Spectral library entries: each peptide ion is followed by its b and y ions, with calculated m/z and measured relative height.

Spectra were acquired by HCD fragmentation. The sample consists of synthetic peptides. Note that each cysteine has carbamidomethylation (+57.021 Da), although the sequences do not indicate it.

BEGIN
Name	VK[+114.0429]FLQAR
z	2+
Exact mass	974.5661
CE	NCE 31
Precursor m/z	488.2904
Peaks
876.505; I=170 <y6>
634.367; I=999 <y5>
489.282; I=30 <b3>
487.299; I=200 <y4>
438.756; I=170 <y6++>
374.215; I=100 <y3>
342.214; I=50 <b2>
246.156; I=60 <y2>
175.119; I=50 <y1>
END

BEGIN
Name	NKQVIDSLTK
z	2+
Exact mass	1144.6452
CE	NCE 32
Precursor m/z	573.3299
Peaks
1031.609; I=10 <y9>
999.547; I=20 <b9>
903.515; I=949 <y8>
898.499; I=40 <b8>
785.415; I=50 <b7>
775.456; I=999 <y7>
698.383; I=60 <b6>
676.388; I=559 <y6>
583.356; I=40 <b5>
563.304; I=310 <y5>
516.308; I=260 <y9++>
470.272; I=120 <b4>
452.261; I=30 <y8++>
448.277; I=430 <y4>
393.211; I=20 <b7++>
371.204; I=360 <b3>
361.245; I=80 <y3>
248.160; I=380 <y2>
243.145; I=470 <b2>
147.113; I=210 <y1>
END

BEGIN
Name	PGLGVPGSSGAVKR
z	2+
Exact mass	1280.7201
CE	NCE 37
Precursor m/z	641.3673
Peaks
1184.675; I=30 <y13>
1127.653; I=20 <y12>
1014.569; I=90 <y11>
957.548; I=30 <y10>
858.479; I=999 <y9>
761.426; I=50 <y8>
704.405; I=20 <y7>
617.373; I=20 <y6>
530.341; I=10 <y5>
429.743; I=70 <y9++>
424.255; I=70 <b5>
325.187; I=340 <b4>
268.166; I=120 <b3>
175.119; I=80 <y1>
155.081; I=180 <b2>
END